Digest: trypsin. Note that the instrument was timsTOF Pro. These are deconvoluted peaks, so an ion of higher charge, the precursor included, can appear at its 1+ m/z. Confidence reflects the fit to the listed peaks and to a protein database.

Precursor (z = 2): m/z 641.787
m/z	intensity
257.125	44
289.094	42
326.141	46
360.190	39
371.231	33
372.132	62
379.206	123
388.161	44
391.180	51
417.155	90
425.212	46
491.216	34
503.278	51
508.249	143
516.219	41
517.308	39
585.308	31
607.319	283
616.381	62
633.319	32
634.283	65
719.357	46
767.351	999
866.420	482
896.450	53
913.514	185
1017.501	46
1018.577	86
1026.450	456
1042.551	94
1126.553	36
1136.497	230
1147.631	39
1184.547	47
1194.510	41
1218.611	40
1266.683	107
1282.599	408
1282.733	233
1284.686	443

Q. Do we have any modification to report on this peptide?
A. Yes, report carbamidomethylation on C4 and carbamidomethylation on C6.

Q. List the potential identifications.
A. AGQC(cam)VC(cam)VEGFR
Chance of being right: 0.99

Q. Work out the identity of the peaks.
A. 379.21 y3; 508.25 y4; 607.32 y5; 767.35 y6; 866.42 y7; 1026.45 y8; 257.13 b3; 417.16 b4; 516.22 b5; 1136.50 y9-H2O; 1194.51 y10-NH3

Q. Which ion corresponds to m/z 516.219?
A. Peak at m/z 516.219, assigned b5: the first 5 residues (AGQCV), charge 1+.

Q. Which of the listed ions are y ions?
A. y3, y4, y5, y6, y7 and y8.